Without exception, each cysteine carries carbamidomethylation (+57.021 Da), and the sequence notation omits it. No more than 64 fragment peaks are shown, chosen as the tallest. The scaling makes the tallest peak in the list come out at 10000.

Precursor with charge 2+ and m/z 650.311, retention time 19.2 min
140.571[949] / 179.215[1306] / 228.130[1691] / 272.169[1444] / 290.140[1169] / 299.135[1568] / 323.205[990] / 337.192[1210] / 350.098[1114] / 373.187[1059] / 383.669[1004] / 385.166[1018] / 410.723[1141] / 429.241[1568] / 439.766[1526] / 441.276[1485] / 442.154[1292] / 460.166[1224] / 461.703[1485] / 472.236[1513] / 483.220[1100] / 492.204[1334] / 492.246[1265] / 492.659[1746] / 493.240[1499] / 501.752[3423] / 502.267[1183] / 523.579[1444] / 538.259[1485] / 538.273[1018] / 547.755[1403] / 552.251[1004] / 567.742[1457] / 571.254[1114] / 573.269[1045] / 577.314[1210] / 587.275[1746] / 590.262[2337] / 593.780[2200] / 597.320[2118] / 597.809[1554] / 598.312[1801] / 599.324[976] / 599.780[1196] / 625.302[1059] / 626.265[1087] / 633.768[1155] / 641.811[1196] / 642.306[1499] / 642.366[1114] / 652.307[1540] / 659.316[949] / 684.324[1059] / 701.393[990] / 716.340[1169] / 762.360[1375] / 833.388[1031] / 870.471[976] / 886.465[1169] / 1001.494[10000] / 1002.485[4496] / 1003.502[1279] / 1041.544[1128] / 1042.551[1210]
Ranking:
* (+42.01)-AGQPAATGSPSADK (prob. 0.90)
Calculated mass: 1298.6103 Da; Matched intensity: 24%; Bond coverage: 4 of 13; Source protein: Protein C3orf33 (C3orf33, Q6P1S2); Position in protein: 2-15; Taxon: Homo sapiens; Precursor neutral mass: 1298.607 Da; Order not fixed by the main ion series: G2-Q3, P4-A5, T7-K14
Peak labels:
b3+: 299.14
y11-H2O++: 492.25
b6+: 538.26
y6-NH3+: 587.28
y13++: 593.78
precursor-NH3++: 641.81
precursor-NH3++ 13C: 642.31
y8+: 762.36
y9+: 833.39
y11+: 1001.49

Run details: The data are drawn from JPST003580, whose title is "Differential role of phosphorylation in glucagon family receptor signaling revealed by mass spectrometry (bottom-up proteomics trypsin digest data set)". The sample under study is from Homo sapiens. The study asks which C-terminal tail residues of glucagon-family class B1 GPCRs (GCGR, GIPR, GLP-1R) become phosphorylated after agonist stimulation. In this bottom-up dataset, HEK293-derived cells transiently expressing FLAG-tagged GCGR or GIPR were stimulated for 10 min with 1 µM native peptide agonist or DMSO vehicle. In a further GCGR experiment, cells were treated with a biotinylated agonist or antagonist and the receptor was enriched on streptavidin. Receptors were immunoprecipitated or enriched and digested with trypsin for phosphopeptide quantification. Sample conditions: strain: FreeStyle 293-F; material: cells; treatment: biotinylated GCGR agonist; dose: 1 µM; time: 10 min. The proteins had been digested by trypsin.